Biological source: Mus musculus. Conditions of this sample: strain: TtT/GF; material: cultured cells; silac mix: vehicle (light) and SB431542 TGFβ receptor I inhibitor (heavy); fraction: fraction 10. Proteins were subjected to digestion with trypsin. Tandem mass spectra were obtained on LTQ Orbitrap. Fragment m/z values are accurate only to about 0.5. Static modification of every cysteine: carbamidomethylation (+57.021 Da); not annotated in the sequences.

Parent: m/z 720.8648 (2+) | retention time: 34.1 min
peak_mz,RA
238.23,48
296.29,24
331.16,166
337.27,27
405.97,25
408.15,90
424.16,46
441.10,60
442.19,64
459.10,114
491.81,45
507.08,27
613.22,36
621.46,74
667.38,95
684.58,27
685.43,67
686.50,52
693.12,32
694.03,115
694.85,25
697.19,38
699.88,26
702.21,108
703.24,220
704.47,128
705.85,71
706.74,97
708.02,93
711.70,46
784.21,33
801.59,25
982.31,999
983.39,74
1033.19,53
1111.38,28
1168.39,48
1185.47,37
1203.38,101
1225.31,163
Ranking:
#1 SQGGEPTYNVAVGR(+6) (0.99)
Elemental formula: C54[13C]6H95N19O22; Monoisotopic mass: 1439.7100 Da; Error: +3.5 ppm; Intensity explained: 59%; Backbone bonds with an ion: 10 of 13; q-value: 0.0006; Protein match: Profilin-2 (Pfn2, Q9JJV2); Protein positions: 92-105; Protein's organism: Mus musculus; Observed mass: 1439.715 Da; Order not shown by the fragments: S1-Q2, P6-T7, G13-R14
What each peak is: 238.23: y2 +GR(+6), 337.27: y3 +V, 408.15: y4 +A, 507.08: y5 +V, 621.46: y6 +N, 784.21: y7 +Y, 982.31: y9 +PT, 491.81: y9(2+), 1111.38: y10 +E, 1168.39: y11 +G, 1225.31: y12 +G, 613.22: y12(2+), 459.10: b5, 1033.19: b10, 1203.38: b12 +AV, 441.10: b5-18, 442.19: b5-17, 1185.47: b12-18, 711.70: parent-18(2+), 983.39: y9 13C